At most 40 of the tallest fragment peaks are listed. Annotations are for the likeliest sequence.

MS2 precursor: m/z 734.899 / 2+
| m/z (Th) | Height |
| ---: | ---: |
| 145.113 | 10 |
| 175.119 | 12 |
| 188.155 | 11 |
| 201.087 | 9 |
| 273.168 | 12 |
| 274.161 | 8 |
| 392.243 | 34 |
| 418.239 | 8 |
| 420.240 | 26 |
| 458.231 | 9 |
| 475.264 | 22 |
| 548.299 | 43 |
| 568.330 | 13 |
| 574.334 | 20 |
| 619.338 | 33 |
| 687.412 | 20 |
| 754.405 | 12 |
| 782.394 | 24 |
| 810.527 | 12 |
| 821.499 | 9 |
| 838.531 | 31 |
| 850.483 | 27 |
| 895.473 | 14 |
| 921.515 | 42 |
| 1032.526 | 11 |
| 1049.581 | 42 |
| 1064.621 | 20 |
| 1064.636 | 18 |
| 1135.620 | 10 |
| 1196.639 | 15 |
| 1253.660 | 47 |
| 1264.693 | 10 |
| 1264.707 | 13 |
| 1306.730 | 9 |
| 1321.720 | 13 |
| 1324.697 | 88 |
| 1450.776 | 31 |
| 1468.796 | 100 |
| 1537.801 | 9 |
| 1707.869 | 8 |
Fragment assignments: 1468.80 = precursor, 1253.66 = y12, 548.30 = b4, 921.52 = y9, 1049.58 = y10, 392.24 = a3, 619.34 = b5, 850.48 = y8, 420.24 = b3, 782.39 = b6, 475.26 = y5, 574.33 = y6, 687.41 = y7, 1196.64 = y11, 895.47 = b7, 273.17 = b2, 754.41 = a6, 175.12 = y1, 458.23 = y5-NH3, 418.24 = y4
Candidate peptides:
* (+144.10)-AGFQAYLVGGSVR - high
Calculated mass: 1467.7956 Da | Explained intensity: 62% | Bond coverage: 10 of 12 | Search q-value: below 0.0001 | From protein: Poly(A) polymerase I (pcnB, A0A179BM51) | Taxon: Acidithiobacillus ferrooxidans | Measured neutral mass: 1467.783 Da

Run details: Species of origin: Acidithiobacillus ferrooxidans ATCC 53993. The sample: strain: ATCC 53993; material: cells; itraq mix: control (114), adapted to 100 mM CdSO4 (115), 60 min shock in 75 mM CdSO4 (116). The protease here was trypsin. Instrument of acquisition: TripleTOF 5600.